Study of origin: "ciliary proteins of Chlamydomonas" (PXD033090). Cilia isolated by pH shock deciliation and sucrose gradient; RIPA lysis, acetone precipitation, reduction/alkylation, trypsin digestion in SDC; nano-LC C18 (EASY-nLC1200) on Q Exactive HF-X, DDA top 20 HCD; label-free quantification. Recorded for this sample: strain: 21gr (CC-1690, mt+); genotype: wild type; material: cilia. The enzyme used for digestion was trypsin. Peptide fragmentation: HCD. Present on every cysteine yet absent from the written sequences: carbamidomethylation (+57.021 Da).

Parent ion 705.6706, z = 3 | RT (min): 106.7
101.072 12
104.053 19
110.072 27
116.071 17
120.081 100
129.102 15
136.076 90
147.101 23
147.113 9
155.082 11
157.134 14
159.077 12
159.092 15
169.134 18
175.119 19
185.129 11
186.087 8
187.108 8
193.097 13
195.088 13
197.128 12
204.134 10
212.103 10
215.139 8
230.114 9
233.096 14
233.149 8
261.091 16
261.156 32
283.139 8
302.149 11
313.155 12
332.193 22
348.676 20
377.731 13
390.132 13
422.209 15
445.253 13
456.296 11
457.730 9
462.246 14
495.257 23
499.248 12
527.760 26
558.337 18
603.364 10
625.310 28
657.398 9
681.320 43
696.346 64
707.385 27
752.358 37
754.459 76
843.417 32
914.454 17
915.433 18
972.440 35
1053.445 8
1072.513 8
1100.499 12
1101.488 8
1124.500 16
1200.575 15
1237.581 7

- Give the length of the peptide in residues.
  It contains 22 residues.

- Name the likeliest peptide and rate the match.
  HGPGLYAFATGAGYAGEYAGGK
Conf.: 99%

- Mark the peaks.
  120.081 immonium F, 136.076 immonium Y, 696.346 b7, 681.320 y7, 752.358 y8, 972.440 y10, 261.156 y3, 843.417 b8, 625.310 b6, 110.072 immonium H, 527.760 b11-H2O 2+, 495.257 y5, 332.193 y4, 348.676 b7 2+, 914.454 b9, 422.209 b8 2+, 1200.575 b13, 129.102 y1-H2O, 462.246 b5, 195.088 b2, 1100.499 y12, 159.077 internal-TG, 499.248 b10-H2O 2+, 313.155 b6 2+, 155.082 internal-GP, 204.134 y2, 212.103 internal-GPG, 457.730 b9 2+, 230.114 internal-ATG, 147.113 y1, 186.087 internal-GAG, 187.108 y2-NH3, 1072.513 b11

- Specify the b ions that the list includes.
  b2, b5, b6, b7, b8, b9, b11 and b13.

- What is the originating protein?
  Flagellar radial spoke protein 1 (RSP1, Q27YU0), residues 587 to 608.

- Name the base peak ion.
  mz=120.081; ion=immonium F; description=the immonium ion of phenylalanine